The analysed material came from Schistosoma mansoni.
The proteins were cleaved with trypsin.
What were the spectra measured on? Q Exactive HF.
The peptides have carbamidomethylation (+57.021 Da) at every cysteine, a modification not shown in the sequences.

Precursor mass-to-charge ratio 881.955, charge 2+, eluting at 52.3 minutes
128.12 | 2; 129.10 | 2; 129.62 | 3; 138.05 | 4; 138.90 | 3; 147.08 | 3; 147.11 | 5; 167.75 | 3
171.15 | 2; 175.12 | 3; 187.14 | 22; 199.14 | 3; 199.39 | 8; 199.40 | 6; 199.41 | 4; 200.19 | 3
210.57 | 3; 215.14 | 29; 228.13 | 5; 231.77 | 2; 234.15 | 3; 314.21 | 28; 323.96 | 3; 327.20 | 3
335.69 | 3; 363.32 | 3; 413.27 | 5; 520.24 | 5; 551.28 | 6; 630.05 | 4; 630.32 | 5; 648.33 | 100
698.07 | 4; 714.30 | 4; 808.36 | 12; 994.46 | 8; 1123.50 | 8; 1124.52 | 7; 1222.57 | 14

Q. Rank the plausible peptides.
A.
1. TIVVQVESVCPPGYSK (prob. 99%)

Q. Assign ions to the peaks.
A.
147.11 y(1)
234.15 y(2)
551.28 y(5)
648.33 y(6)
808.36 y(7)
994.46 y(9)
1123.50 y(10)
1222.57 y(11)
215.14 b(2)
314.21 b(3)
413.27 b(4)
129.10 y(1)-H2O
630.32 y(6)-H2O
187.14 a(2)
171.15 internal VV-CO
199.14 internal VV
228.13 internal VQ
327.20 internal VVQ